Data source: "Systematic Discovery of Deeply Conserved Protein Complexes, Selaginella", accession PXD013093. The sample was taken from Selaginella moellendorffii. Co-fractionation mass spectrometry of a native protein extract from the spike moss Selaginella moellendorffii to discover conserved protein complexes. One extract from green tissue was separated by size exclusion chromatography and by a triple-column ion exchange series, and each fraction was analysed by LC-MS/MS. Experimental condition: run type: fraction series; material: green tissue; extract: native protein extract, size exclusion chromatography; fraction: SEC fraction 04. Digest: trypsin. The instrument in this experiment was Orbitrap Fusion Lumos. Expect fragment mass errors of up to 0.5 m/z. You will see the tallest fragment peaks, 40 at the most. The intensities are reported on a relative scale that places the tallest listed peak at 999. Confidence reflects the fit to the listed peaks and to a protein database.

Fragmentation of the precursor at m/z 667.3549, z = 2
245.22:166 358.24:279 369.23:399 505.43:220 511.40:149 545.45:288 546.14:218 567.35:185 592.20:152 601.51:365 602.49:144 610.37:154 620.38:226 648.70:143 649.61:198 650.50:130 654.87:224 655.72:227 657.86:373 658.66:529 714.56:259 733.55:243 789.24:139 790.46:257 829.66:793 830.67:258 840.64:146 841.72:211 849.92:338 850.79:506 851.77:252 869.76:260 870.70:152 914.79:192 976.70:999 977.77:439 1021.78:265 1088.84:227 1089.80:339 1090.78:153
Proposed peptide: DELFDINAGIVK 0.99
Modified residues: none
Elemental formula: C60H96N14O20
Calculated monoisotopic mass: 1332.6925 Da
Mass error: +2.0 ppm
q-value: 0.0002
Neutral mass: 1332.695 Da
Order not shown by the fragments: D1-E2, N7-K12
Marked peaks: y9 = 976.70 | y8 = 829.66 | p-H2O²⁺ = 658.66 | y9 iso1 = 977.77 | y6 = 601.51 | y10 = 1089.80 | y10²⁺ = 545.45 | b3 = 358.24 | y7 = 714.56 | y8 iso1 = 830.67 | b6 = 733.55 | b5 = 620.38 | b4 = 505.43 | b2 = 245.22 | y10 iso1 = 1090.78